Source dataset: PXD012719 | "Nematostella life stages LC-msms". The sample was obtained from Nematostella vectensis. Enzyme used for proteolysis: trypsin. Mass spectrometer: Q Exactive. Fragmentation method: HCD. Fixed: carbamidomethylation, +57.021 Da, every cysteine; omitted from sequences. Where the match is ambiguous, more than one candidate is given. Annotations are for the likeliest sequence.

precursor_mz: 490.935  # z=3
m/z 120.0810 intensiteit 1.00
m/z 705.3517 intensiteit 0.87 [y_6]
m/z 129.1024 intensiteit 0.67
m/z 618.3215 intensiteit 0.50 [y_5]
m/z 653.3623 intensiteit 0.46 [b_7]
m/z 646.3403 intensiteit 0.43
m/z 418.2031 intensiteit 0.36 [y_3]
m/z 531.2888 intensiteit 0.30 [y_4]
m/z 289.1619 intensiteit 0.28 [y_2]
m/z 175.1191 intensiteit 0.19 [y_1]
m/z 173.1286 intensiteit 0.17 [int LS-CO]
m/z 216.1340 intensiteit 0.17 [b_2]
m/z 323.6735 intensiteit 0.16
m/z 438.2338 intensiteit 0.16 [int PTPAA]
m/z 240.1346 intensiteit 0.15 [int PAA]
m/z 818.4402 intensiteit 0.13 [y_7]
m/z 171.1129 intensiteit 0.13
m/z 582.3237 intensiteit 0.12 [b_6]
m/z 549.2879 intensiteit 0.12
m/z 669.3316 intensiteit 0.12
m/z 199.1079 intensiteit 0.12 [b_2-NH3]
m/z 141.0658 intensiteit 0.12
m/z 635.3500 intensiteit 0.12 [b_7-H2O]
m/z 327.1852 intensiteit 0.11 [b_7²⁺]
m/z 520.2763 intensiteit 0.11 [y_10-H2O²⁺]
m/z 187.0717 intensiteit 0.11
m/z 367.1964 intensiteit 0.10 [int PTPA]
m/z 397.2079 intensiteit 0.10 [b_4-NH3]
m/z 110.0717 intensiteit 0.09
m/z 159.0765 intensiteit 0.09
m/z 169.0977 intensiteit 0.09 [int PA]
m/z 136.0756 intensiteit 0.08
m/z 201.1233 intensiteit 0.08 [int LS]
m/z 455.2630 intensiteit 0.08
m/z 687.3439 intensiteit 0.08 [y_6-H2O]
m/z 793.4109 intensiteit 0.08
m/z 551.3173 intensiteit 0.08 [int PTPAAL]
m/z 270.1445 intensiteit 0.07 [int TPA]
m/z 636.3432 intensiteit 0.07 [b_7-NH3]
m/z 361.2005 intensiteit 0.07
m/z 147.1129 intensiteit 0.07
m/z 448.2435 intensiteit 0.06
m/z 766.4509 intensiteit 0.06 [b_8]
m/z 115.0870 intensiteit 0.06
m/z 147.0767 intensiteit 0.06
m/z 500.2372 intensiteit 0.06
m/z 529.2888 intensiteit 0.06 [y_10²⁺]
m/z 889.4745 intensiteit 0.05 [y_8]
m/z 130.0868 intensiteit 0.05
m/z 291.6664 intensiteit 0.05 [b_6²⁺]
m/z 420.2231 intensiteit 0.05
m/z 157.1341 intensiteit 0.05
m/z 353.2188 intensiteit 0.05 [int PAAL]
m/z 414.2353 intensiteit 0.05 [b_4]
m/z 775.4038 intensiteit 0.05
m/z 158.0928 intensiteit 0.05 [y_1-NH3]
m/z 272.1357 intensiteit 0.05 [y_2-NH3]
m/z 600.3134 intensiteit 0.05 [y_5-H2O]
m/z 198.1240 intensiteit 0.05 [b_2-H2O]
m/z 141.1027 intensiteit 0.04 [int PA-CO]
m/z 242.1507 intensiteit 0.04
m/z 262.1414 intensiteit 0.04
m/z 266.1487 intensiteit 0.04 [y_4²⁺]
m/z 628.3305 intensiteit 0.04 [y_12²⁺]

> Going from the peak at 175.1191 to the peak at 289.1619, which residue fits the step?
The interval measures 114.0428 and matches asparagine (N), residue mass 114.0429.

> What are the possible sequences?
SKPTPAALSSLENR - 0.98

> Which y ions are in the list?
y1, y2, y3, y4, y5, y6, y7, y8, y10 and y12.

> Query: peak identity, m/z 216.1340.
The peak at m/z 216.1340 is assigned to b_2, which represents the first 2 residues (SK), charge 1+.

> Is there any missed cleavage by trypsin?
No.

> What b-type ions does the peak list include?
b2, b4, b6, b7 and b8.